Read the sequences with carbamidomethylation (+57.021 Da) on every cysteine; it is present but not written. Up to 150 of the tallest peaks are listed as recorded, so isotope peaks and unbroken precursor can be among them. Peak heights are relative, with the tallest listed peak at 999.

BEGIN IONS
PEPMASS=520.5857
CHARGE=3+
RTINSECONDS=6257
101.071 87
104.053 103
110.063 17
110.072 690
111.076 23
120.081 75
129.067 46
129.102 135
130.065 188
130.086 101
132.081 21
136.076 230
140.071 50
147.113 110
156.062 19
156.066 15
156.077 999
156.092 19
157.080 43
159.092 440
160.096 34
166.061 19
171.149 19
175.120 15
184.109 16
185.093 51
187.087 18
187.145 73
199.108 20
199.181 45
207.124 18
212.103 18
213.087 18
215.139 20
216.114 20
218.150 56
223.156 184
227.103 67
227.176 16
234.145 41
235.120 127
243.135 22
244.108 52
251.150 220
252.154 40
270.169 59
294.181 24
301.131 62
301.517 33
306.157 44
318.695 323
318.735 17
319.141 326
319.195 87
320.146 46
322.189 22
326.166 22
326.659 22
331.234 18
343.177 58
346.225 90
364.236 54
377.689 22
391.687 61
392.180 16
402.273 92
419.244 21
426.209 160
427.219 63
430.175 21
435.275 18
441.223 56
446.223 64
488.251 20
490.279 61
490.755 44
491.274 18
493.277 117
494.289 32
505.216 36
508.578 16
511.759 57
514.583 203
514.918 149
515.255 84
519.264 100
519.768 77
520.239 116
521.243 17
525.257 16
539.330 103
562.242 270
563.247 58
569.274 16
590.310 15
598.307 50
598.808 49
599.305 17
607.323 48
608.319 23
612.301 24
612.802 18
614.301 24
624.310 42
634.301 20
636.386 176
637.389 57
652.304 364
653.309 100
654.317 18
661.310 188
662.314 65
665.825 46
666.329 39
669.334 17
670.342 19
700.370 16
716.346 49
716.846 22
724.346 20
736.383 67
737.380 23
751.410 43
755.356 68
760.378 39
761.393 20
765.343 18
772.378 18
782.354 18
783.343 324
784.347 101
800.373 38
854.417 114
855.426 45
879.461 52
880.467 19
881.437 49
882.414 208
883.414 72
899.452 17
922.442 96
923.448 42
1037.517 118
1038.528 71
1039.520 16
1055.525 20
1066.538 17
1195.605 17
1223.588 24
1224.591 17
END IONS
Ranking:
  QTGRPEMVVGWYH [firm, 99%]
Chemical formula: C70H102N20O19S | Monoisotopic mass: 1558.7351 Da | Precursor mass error: +0.1 ppm | Order not shown by the fragments: G3-E6
Peak annotations: 156.077 [y1], 319.141 [y2], 505.216 [y3], 562.242 [y4], 661.310 [y5], 760.378 [y6], 665.825 [y11²⁺], 716.346 [y12²⁺], 669.334 [b6], 800.373 [b7], 1055.525 [b10], 301.131 [y2-H2O], 212.103 [b2-H2O], 213.087 [b2-NH3], 426.209 [b4-NH3], 652.304 [b6-NH3], 326.166 [b6-H2O²⁺], 326.659 [b6-NH3²⁺], 783.343 [b7-NH3], 391.687 [b7-H2O²⁺], 392.180 [b7-NH3²⁺], 881.437 [b8-H2O], 882.414 [b8-NH3], 441.223 [b8-H2O²⁺], 490.755 [b9-H2O²⁺], 1037.517 [b10-H2O], 612.301 [b11-H2O²⁺], 101.071 [a1], 772.378 [a7], 514.583 [precursor-H2O³⁺], 199.108 [internal PE-CO], 216.114 [internal GW-CO], 227.103 [internal PE], 244.108 [internal GW], 343.177 [internal VGW], 104.053 [imm. M], 110.072 [imm. H], 136.076 [imm. Y], 159.092 [imm. W], 111.076 [imm. H 13C], 157.080 [y1 13C], 160.096 [imm. W 13C], 320.146 [y2 13C], 514.918 [precursor-H2O³⁺ 13C], 515.255 [precursor-H2O³⁺ 13C2], 563.247 [y4 13C], 612.802 [b11-H2O²⁺ 13C], 653.309 [b6-NH3 13C], 654.317 [b6-NH3 13C2], 662.314 [y5 13C], 666.329 [y11²⁺ 13C], 716.846 [y12²⁺ 13C], 784.347 [b7-NH3 13C], 883.414 [b8-NH3 13C], 1038.528 [b10-H2O 13C]

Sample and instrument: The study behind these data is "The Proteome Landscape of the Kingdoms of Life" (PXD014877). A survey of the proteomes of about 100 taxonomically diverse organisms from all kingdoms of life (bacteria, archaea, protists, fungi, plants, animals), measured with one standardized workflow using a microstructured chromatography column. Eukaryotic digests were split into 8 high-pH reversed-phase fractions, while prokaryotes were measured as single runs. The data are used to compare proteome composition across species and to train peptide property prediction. Recorded for this sample: organism: Gallus gallus; fraction: high-pH fraction 7. The protease here was trypsin. MS2 spectra: HCD, acquired on Q Exactive.